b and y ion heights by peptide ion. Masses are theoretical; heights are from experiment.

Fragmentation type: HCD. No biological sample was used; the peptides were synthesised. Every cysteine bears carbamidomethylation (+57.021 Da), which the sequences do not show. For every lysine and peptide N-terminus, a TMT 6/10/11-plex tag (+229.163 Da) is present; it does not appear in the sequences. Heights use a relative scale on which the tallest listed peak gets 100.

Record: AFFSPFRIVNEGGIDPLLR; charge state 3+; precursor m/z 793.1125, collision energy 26
175.119	7	y1
301.207	4	b1
448.276	1	b2
498.340	100	y4
541.803	2	b7 2+
595.344	1	b3
647.879	1	b9 2+
682.376	2	b4
769.422	7	b11 2+
779.429	1	b5
840.494	3	y8
882.985	1	b14 2+
891.997	1	y16 2+
940.499	81	b15 2+
1039.065	1	y18 2+
1045.567	2	b17 2+
1083.579	1	y10
1102.109	2	b18 2+

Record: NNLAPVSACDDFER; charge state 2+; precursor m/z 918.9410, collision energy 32
175.119	29	y1
304.162	3	y2
344.213	22	b1
451.230	52	y3
458.256	39	b2
566.257	42	y4
571.340	66	b3
598.256	1	y10 2+
642.377	100	b4
681.284	4	y5
739.430	4	b5
838.498	15	b6
841.315	3	y6
912.352	5	y7
925.530	8	b7
996.568	6	b8
999.384	12	y8
1098.452	4	y9
1156.598	3	b9
1195.505	87	y10
1266.542	37	y11
1271.625	13	b10
1379.626	12	y12
1386.652	16	b11
1493.669	11	y13
1533.720	1	b12
1662.763	9	b13

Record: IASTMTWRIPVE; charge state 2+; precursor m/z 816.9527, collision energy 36
148.060	4	y1
247.129	7	y2
343.254	73	b1
344.182	33	y3
414.291	31	b2
457.266	5	y4
501.323	13	b3
588.823	100	b8 2+
602.371	15	b4
613.367	9	y5
645.366	27	b9 2+
693.892	11	b10 2+
733.412	24	b5
743.426	25	b11 2+
799.446	11	y6
834.459	35	b6
900.494	9	y7
1020.539	4	b7
1031.534	9	y8
1132.582	9	y9
1219.614	20	y10
1290.651	36	y11